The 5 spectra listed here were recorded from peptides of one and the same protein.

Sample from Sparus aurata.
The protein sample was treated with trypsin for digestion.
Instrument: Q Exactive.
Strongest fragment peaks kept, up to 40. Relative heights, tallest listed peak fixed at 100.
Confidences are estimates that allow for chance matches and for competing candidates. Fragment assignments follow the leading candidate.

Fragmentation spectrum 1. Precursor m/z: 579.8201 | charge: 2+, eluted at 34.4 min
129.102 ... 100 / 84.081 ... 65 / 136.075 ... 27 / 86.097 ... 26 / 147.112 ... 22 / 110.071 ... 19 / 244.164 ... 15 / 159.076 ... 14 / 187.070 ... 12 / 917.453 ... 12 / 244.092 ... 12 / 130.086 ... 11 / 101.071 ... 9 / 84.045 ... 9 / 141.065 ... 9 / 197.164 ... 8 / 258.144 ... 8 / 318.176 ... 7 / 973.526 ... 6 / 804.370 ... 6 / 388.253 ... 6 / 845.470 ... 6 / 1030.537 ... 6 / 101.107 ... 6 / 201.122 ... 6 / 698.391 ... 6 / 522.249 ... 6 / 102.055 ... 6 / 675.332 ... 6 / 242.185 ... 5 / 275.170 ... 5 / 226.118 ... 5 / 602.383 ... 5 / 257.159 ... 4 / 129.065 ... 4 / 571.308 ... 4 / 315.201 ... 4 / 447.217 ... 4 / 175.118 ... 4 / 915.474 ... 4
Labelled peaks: y1 at 147.112, y3 at 318.176, y4 at 447.217, y6 at 675.332, y7 at 804.370, y8 at 917.453, y9 at 1030.537, b2 at 242.185, y1-H2O at 129.102, y1-NH3 at 130.086, a1 at 101.107, prec-NH3++ at 571.308, Imm-E-H2O at 84.045, Imm-K-NH3 at 84.081, Imm-L/I at 86.097, Imm-E at 102.055
Sequences that fit:
1. KLLEEVEGNK (very strong, 99%)
Likely also present: GEGADQTLLQK (2+), giving b2 at 187.070, b3 at 244.092, y2 at 275.170, y3 at 388.253, y5 at 602.383, y7 at 845.470, y9 at 973.526

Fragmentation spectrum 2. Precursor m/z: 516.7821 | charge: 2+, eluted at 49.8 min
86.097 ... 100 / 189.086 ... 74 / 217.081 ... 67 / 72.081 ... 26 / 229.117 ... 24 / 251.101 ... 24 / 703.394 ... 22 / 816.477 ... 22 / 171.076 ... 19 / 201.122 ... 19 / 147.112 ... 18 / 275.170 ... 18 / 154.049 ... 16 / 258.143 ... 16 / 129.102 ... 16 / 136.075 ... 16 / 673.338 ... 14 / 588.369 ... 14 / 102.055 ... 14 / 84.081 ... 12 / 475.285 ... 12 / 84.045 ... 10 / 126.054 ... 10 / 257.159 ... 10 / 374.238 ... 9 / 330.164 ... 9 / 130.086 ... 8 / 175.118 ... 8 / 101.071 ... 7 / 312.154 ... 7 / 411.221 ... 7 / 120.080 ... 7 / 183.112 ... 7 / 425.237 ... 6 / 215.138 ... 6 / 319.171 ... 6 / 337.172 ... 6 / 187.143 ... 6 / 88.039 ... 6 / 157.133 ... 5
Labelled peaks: y1 at 147.112, y2 at 275.170, y3 at 374.238, y4 at 475.285, y5 at 588.369, y6 at 703.394, y7 at 816.477, b2 at 217.081, b3 at 330.164, y1-H2O at 129.102, y1-NH3 at 130.086, y2-H2O at 257.159, y2-NH3 at 258.143, b3-H2O at 312.154, a2 at 189.086, int(TV-H2O) at 183.112, int(LT-CO) at 187.143, int(TV) at 201.122, int(LT) at 215.138, int(LD) at 229.117, Imm-V at 72.081, Imm-E-H2O at 84.045, Imm-K-NH3 at 84.081, Imm-L/I at 86.097, Imm-D at 88.039, Imm-Q at 101.071, Imm-E at 102.055
Sequences that fit:
1. SELDLTVQK (very strong, 99%)

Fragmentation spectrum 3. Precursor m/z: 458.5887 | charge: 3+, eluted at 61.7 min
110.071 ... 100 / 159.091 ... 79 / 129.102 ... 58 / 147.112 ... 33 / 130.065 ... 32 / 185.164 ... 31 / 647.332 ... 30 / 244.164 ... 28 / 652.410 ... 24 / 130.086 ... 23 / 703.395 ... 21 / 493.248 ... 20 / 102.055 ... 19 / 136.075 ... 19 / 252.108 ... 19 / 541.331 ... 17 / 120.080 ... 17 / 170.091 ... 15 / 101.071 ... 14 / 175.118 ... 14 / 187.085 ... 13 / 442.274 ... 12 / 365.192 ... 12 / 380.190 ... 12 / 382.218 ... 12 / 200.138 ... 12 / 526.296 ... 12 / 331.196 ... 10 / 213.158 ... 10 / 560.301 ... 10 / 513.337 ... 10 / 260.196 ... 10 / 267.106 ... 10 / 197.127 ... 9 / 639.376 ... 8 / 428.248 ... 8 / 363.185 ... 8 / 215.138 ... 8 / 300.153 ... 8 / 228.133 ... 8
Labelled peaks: y1 at 147.112, y2 at 260.196, y4 at 526.296, y5 at 639.376, b2 at 252.108, b3 at 365.192, b4 at 493.248, y1-H2O at 129.102, y1-NH3 at 130.086, int(ELH) at 380.190, Imm-Q at 101.071, Imm-E at 102.055, Imm-H at 110.071
Sequences that fit:
1. HNIQLELHELK (very strong, 99%)

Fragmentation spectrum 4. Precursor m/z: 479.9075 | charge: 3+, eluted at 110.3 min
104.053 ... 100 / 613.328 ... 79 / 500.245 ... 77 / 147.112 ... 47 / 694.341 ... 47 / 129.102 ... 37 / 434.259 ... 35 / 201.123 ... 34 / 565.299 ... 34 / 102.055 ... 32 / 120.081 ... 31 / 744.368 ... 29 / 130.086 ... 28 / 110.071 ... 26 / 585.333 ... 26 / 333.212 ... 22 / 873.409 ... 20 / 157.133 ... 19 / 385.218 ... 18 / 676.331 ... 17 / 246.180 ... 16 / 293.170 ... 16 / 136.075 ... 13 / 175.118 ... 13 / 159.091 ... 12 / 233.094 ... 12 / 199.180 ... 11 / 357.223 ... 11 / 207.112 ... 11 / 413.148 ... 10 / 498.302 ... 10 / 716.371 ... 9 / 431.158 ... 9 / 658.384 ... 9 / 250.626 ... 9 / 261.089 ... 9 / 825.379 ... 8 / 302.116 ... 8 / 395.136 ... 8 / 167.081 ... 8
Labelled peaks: y1 at 147.112, y2 at 246.180, y3 at 333.212, y4 at 434.259, y5 at 565.299, y6 at 694.341, y7 at 825.379, b3 at 385.218, b4 at 500.245, b4++ at 250.626, b5 at 613.328, b6 at 744.368, b7 at 873.409, y1-H2O at 129.102, y1-NH3 at 130.086, y6-H2O at 676.331, a2 at 201.123, a3 at 357.223, a5 at 585.333, a6 at 716.371, int(MT) at 233.094, int(ME) at 261.089, int(IRDI) at 498.302, Imm-E at 102.055, Imm-M at 104.053
Sequences that fit:
1. DIRDIMEMTSVK (very strong, 99%)

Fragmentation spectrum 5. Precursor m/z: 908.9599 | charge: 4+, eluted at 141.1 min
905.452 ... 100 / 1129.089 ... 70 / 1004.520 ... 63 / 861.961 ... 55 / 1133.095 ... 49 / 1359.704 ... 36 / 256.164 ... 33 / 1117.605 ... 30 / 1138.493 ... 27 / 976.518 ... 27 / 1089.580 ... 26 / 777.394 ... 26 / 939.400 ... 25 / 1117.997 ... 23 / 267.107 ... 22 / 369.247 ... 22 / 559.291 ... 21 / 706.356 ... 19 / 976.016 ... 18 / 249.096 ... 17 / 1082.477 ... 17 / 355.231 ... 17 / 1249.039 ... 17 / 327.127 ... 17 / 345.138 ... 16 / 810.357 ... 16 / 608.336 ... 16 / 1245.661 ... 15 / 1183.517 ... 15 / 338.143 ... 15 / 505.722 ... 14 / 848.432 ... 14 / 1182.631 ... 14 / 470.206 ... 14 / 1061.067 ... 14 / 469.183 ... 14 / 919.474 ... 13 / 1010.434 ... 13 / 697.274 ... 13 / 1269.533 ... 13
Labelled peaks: y5 at 608.336, y15++ at 861.961, y16++ at 919.474, y17++ at 976.016, y19++ at 1061.067, y20++ at 1089.580, y21++ at 1133.095, y22++ at 1182.631, b2 at 267.107, b3 at 338.143, b4 at 469.183, b6 at 697.274, b7 at 810.357, b8 at 939.400, b8++ at 470.206, b9 at 1010.434, b9++ at 505.722, b10 at 1138.493, b11 at 1269.533, b2-H2O at 249.096, y17++ 13C at 976.518
Sequences that fit:
1. EHAMPMLEAQMVSGGIIDPVNSHRVPIDVAYQK (very strong, 99%)

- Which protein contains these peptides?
  Plectin b (LOC115567390, A0A671WSJ2).